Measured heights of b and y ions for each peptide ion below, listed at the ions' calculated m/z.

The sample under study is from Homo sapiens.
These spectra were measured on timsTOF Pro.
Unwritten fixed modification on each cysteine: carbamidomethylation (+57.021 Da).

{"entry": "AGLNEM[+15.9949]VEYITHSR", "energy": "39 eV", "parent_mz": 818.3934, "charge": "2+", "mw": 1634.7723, "peaks": [[1280.594, 135, "y10"], [1237.577, 71, "b11"], [1151.551, 309, "y9"], [1004.516, 387, "y8"], [905.448, 638, "y7"], [860.382, 458, "b8"], [776.405, 367, "y6"], [731.339, 232, "b7"], [632.271, 284, "b6"], [613.342, 264, "y5"], [500.258, 999, "y4"], [485.235, 180, "b5"], [399.210, 780, "y3"], [356.193, 277, "b4"]]}

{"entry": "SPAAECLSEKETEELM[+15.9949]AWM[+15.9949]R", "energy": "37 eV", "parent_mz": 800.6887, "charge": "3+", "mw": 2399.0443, "peaks": [[1327.566, 333, "y10"], [1157.013, 405, "y19^2"], [1037.450, 108, "y16^2"], [972.929, 423, "y15^2"], [968.433, 414, "y7"], [911.398, 486, "b16^2"], [892.913, 612, "y14^2"], [839.390, 234, "y6"], [836.371, 414, "y13^2"], [816.356, 657, "b8"], [792.855, 360, "y12^2"], [781.338, 612, "b14^2"], [729.324, 576, "b7"], [728.334, 522, "y11^2"], [726.306, 315, "y5"], [652.295, 486, "b12^2"], [616.240, 513, "b6"], [601.772, 729, "b11^2"], [579.271, 630, "y4"], [508.234, 504, "y3"], [484.720, 819, "y7^2"], [456.209, 594, "b5"], [420.199, 558, "y6^2"], [363.657, 999, "y5^2"], [327.166, 756, "b4"]]}

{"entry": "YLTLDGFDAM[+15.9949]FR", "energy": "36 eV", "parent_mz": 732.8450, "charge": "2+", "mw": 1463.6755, "peaks": [[1188.535, 525, "y10"], [1087.488, 158, "y9"], [974.404, 877, "y8"], [859.377, 683, "y7"], [802.355, 388, "y6"], [655.287, 639, "y5"], [606.313, 503, "b5"], [540.260, 359, "y4"], [491.286, 165, "b4"], [378.202, 719, "b3"], [322.187, 460, "y2"], [277.155, 999, "b2"]]}

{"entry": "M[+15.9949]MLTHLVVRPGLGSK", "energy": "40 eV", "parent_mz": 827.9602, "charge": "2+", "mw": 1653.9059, "peaks": [[1263.753, 579, "y12"], [1162.705, 481, "y11"], [1097.596, 259, "b9"], [1025.647, 617, "y10"], [941.495, 629, "b8"], [912.562, 247, "y9"], [813.494, 271, "y8"], [743.358, 715, "b6"], [714.426, 284, "y7"], [630.274, 999, "b5"], [558.325, 160, "y6"], [493.215, 123, "b4"], [279.083, 432, "b2"]]}

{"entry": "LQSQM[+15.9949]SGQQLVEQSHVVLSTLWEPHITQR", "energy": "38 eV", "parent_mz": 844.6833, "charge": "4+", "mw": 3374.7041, "peaks": [[1480.791, 61, "y12"], [1386.725, 491, "y24^2"], [1367.707, 66, "y11"], [1250.669, 127, "y21^2"], [1186.640, 177, "y20^2"], [1179.627, 116, "y9"], [1155.592, 121, "b21^2"], [1130.098, 331, "y19^2"], [1117.531, 281, "b10"], [1099.050, 193, "b20^2"], [1080.563, 304, "y18^2"], [1066.543, 215, "y8"], [1005.010, 243, "b18^2"], [880.464, 353, "y7"], [876.388, 138, "b8"], [790.433, 160, "y13^2"], [751.421, 999, "y6"], [691.308, 210, "b6"], [684.357, 309, "y11^2"], [654.368, 243, "y5"], [640.841, 337, "y10^2"], [604.276, 281, "b5"], [533.775, 309, "y8^2"], [517.309, 226, "y4"], [457.241, 375, "b4"], [440.735, 221, "y7^2"], [404.225, 441, "y3"], [376.214, 519, "y6^2"], [329.182, 392, "b3"], [327.688, 453, "y5^2"], [242.150, 353, "b2"]]}

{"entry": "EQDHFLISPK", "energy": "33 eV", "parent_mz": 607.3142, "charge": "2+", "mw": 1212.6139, "peaks": [[1067.516, 590, "b9"], [956.520, 715, "y8"], [883.431, 954, "b7"], [841.493, 999, "y7"], [770.347, 659, "b6"], [704.434, 601, "y6"], [657.263, 375, "b5"], [557.366, 352, "y5"], [510.194, 693, "b4"], [444.282, 726, "y4"], [331.198, 613, "y3"], [244.166, 874, "y2"]]}

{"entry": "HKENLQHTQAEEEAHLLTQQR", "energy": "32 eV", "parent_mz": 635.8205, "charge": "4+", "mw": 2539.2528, "peaks": [[1224.633, 120, "y10"], [1138.057, 82, "y19^2"], [1119.549, 60, "b19^2"], [1095.591, 24, "y9"], [1073.535, 169, "y18^2"], [988.496, 137, "b8"], [966.548, 94, "y8"], [959.972, 79, "y16^2"], [895.943, 58, "y15^2"], [895.511, 224, "y7"], [891.911, 221, "b15^2"], [887.448, 101, "b7"], [827.413, 289, "y14^2"], [823.382, 128, "b14^2"], [787.863, 498, "b13^2"], [776.889, 128, "y13^2"], [758.452, 337, "y6"], [750.389, 144, "b6"], [723.342, 243, "b12^2"], [712.860, 116, "y12^2"], [677.341, 183, "y11^2"], [658.821, 58, "b11^2"], [645.368, 999, "y5"], [622.331, 250, "b5"], [612.820, 190, "y10^2"], [594.299, 140, "b10^2"], [558.781, 467, "b9^2"], [548.299, 106, "y9^2"], [532.284, 274, "y4"], [509.247, 123, "b4"], [494.752, 161, "b8^2"], [483.778, 332, "y8^2"], [448.259, 188, "y7^2"], [444.228, 431, "b7^2"], [431.236, 214, "y3"], [395.204, 140, "b3"], [379.730, 87, "y6^2"], [375.698, 219, "b6^2"], [311.669, 166, "b5^2"], [303.178, 236, "y2"], [266.161, 63, "b2"]]}

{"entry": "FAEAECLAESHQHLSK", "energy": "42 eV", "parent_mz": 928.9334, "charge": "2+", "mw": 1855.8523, "peaks": [[1438.674, 158, "y12"], [1309.632, 431, "y11"], [1245.521, 244, "b11"], [1149.601, 525, "y10"], [1036.517, 388, "y9"], [965.480, 201, "y8"], [892.387, 575, "b8"], [836.437, 999, "y7"], [821.350, 208, "b7"], [749.405, 381, "y6"], [708.266, 453, "b6"], [612.346, 331, "y5"], [548.235, 381, "b5"], [484.288, 611, "y4"], [419.193, 467, "b4"], [348.155, 676, "b3"], [347.229, 460, "y3"], [234.145, 395, "y2"], [219.113, 503, "b2"]]}

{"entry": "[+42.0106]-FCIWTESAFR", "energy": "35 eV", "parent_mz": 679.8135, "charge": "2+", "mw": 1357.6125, "peaks": [[1169.541, 146, "y9"], [1009.510, 379, "y8"], [896.426, 999, "y7"], [879.371, 75, "b6"], [750.328, 156, "b5"], [710.347, 928, "y6"], [649.280, 166, "b4"], [609.299, 549, "y5"], [480.257, 224, "y4"], [463.201, 166, "b3"], [393.224, 288, "y3"], [350.117, 372, "b2"], [322.187, 146, "y2"]]}